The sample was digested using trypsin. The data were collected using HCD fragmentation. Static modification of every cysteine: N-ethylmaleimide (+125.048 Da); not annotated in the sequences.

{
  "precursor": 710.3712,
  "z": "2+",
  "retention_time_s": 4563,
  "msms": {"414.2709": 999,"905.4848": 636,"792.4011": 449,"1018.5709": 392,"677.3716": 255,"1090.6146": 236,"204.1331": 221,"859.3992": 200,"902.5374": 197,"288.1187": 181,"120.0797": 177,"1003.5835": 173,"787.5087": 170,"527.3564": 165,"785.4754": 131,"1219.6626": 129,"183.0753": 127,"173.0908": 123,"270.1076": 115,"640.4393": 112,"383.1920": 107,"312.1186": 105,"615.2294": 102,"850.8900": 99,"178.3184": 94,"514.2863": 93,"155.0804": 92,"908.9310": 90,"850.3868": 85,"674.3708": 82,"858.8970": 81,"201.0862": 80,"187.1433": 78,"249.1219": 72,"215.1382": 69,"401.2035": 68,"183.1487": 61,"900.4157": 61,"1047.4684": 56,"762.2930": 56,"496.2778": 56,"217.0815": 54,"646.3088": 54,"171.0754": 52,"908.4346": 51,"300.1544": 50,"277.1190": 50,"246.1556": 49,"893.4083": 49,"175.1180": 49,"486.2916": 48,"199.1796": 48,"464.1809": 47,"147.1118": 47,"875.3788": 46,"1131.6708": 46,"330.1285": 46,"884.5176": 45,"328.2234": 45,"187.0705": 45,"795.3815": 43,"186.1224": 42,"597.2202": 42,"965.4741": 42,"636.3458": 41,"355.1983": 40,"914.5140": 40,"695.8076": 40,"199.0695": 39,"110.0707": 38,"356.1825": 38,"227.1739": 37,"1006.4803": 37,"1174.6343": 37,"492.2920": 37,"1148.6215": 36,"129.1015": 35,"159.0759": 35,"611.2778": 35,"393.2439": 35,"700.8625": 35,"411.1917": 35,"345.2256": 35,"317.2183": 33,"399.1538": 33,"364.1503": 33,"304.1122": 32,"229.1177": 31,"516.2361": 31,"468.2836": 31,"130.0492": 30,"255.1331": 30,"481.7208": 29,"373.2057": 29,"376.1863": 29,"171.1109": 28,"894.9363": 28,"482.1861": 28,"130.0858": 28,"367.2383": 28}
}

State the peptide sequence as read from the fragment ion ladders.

The neutral mass calculated from the precursor m/z 710.3712 and charge 2+ is 1418.728 Da.

Start at 19.018 (water plus a proton) and follow the y series from the C-terminus:
y1 147.1118: +128.0940 = K
y2 204.1331: +57.0213 = G
y3 317.2183: +113.0852 = L/I
y4 414.2709: +97.0526 = P
y5 527.3564: +113.0855 = L/I
y6 640.4393: +113.0829 = L/I
y7 787.5087: +147.0694 = F
y8 902.5374: +115.0287 = D
y9 1003.5835: +101.0461 = T
y10 1090.6146: +87.0311 = S
y11 1219.6626: +129.0480 = a mass that would fit E
Delta mass, final y ion to intact peptide (MH+): 200.07 = possibly A + E

With a proton (1.007) as the starting point, the b ladder from the N-terminus reads:
b2 201.0862: +200.0789 = possibly A + E
b3 330.1285: +129.0423 = a mass that would fit E
b ion 1006.4803: +676.3518 = a gap that this step does not resolve

These steps get as far as [200.0789 Da][129.0423 Da]STDFLLPLGK, leaving the gaps open. I and L are not distinguished.

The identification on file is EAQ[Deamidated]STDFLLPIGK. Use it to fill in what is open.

EA accounts for the 200.0789 gap (calc. 200.080).
Q[Deamidated] accounts for the 129.0423 gap (calc. 129.043).
The peptide's calculated mass is 1418.729 Da.

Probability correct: 99%
Assignments: {"147.1118": "y1", "204.1331": "y2", "317.2183": "y3", "414.2709": "y4", "527.3564": "y5", "640.4393": "y6", "787.5087": "y7", "902.5374": "y8", "1003.5835": "y9", "1090.6146": "y10", "1219.6626": "y11", "201.0862": "b2", "330.1285": "b3", "1006.4803": "b9", "129.1015": "y1-H2O", "130.0858": "y1-NH3", "186.1224": "y2-H2O", "884.5176": "y8-H2O", "183.0753": "b2-H2O", "312.1186": "b3-H2O", "399.1538": "b4-H2O", "615.2294": "b6-H2O", "762.2930": "b7-H2O", "875.3788": "b8-H2O", "173.0908": "a2", "270.1076": "int AQ[Deamidated]S-H2O", "288.1187": "int AQ[Deamidated]S", "304.1122": "int STD", "364.1503": "int TDF", "376.1863": "int DFL", "120.0797": "imm F"}